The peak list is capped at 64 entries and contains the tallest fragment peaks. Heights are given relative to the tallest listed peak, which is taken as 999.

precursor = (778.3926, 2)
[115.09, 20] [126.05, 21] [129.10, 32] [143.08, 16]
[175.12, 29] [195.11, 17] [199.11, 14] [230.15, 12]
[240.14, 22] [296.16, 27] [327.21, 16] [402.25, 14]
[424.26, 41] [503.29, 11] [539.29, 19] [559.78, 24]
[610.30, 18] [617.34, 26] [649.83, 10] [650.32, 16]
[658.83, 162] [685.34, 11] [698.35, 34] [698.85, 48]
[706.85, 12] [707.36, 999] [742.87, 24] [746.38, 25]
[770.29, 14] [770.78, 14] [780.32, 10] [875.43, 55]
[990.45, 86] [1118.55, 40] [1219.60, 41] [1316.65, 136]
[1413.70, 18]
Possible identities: {"AAPPTKDEENTGGIR": "99%"}
Mods: none; Calculated monoisotopic mass: 1554.7638 Da; Precursor mass error: +4.4 ppm; Share of listed intensity explained: 94%; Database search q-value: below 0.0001; Measured neutral mass: 1554.771 Da
Matched peaks: 707.36: y13 2+, 658.83: y12 2+, 1316.65: y12, 990.45: y9, 875.43: y8, 698.85: y13-NH3 2+, 1219.60: y11, 424.26: int. PPTK, 1118.55: y10, 698.35: y13-H2O 2+, 175.12: y1, 296.16: int. PPT, 617.34: y6, 746.38: y7, 559.78: y10 2+, 742.87: y14 2+, 240.14: b3, 115.09: a2, 539.29: int. PPTKD, 1413.70: y13, 610.30: y11 2+, 195.11: int. PP, 143.08: b2, 650.32: y12-NH3 2+, 327.21: int. PTK, 402.25: y4, 230.15: int. TK, 503.29: y5, 649.83: y12-H2O 2+

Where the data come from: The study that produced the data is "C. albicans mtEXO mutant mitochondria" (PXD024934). Sampled organism(s): Candida albicans. Experimental condition: material: isolated mitochondria; extract: FASP trypsin digest. Peptides were generated by digestion with trypsin. The measurements used LTQ Orbitrap Elite as the mass spectrometer and HCD for fragmentation.